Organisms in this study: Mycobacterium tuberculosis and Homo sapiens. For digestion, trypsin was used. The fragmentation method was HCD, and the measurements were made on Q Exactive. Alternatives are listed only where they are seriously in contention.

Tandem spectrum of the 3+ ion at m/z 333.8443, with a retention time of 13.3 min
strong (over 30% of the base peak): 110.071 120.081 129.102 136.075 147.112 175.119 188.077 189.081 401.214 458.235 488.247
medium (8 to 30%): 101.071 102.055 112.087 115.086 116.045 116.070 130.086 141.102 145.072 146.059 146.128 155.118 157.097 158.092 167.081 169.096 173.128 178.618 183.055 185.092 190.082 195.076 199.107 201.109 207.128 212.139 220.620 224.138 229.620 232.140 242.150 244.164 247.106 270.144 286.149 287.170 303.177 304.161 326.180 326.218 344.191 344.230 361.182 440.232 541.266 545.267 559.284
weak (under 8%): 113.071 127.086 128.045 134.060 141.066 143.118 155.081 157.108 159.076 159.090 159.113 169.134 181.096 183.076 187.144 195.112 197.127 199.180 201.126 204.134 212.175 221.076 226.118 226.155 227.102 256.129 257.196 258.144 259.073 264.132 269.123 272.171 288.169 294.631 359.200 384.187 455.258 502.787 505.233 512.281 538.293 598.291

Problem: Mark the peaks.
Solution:
101.071  imm. Q
102.055  imm. E
112.087  imm. R-17
120.081  b2-18^2
157.108  y1-18
158.092  y1-17
175.119  y1
201.109  y3^2
256.129  SPA internal
286.149  y2-18
304.161  y2
326.180  b3-18
344.191  b3
384.187  y3-17
401.214  y3
488.247  y4
512.281  b5
541.266  y5-18
559.284  y5

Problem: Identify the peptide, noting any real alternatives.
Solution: KQSPASPER - confident